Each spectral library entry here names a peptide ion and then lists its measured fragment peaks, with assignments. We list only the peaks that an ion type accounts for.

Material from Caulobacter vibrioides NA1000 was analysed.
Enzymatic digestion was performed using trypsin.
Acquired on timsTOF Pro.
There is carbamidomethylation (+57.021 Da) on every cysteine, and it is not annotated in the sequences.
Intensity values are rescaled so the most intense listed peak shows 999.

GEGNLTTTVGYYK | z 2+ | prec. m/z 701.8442
	341.106/171 b4-17
	358.131/74 b4
	443.227/135 a5
	454.186/205 b5-17
	471.218/304 b5
	530.264/312 y4
	572.270/214 b6
	629.327/100 y5
	730.374/121 y6
	831.426/290 y7
	932.476/999 y8
	1045.554/261 y9
Match probability: 99%

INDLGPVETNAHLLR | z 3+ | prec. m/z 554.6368
	228.134/34 b2
	230.077/40 int ND
	288.202/69 y2
	326.135/86 b3-17
	343.160/370 b3
	383.189/31 int DLGP
	400.182/76 int NDLG
	401.286/168 y3
	412.736/31 y7^2
	468.254/48 y8-18^2
	496.236/31 b5-17
	526.796/66 y9^2
	538.348/253 y4
	594.825/98 y11-18^2
	609.382/200 y5
	717.888/45 y13^2
	723.424/321 y6
	824.471/485 y7
	935.505/174 y8-18
	953.512/566 y8
	1052.583/164 y9
	1131.615/116 y10-18
	1149.635/788 y10
	1188.639/168 y11-18
	1206.657/999 y11
	1319.744/162 y12
	1434.770/117 y13
	1548.815/119 y14
Match probability: 99%

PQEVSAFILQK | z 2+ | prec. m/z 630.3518
	226.118/82 b2
	257.159/45 y2-18
	258.146/43 y2-17
	275.172/34 y2
	327.165/25 a3
	338.135/18 b3-17
	355.161/198 b3
	388.255/109 y3
	419.227/23 int SAFI
	426.232/33 a4
	437.203/24 b4-17
	454.229/126 b4
	501.338/65 y4
	541.258/21 b5
	594.288/31 b6-18
	612.298/44 b6
	648.408/76 y5
	719.444/74 y6
	731.370/22 a7
	759.367/95 b7
	806.478/253 y7
	872.450/84 b8
	905.544/109 y8
	985.535/34 b9
	1034.588/237 y9
	1144.640/150 y10-18
	1162.646/84 y10
	1259.701/999 precursor
Match probability: 99%